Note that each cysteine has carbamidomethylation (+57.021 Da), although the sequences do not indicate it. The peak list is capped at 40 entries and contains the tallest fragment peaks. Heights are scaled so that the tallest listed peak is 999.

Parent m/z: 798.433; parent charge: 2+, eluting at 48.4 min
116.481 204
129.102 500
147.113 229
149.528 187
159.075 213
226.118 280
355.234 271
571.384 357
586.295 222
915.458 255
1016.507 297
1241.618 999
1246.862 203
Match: LIQPQTVVMGQEPR (90%)
PTMs: none; Share of listed intensity explained: 55%; Backbone bonds with an ion: 4 of 13; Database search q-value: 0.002; From protein: MPN domain-containing protein (ASPBRDRAFT_29736, A0A1L9UM79); Residues: 175-188; Precursor neutral mass: 1594.851 Da; Order not fixed by the main ion series: L1-Q3, P4-Q5, V7-M9, G10-R14
Marked peaks: 226.118 -> int. QP | 355.234 -> b_3 | 586.295 -> y_5 | 915.458 -> y_8 | 1016.507 -> y_9 | 1241.618 -> y_11

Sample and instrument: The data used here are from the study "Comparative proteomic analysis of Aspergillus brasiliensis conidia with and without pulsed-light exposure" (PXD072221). This one is from Aspergillus brasiliensis CBS 101740. Experimental condition: strain: CBS 101740; material: conidia; treatment: pulsed light; dose: 1.24 J/cm2. Digestion protease: trypsin. Mass spectrometer: Q Exactive HF.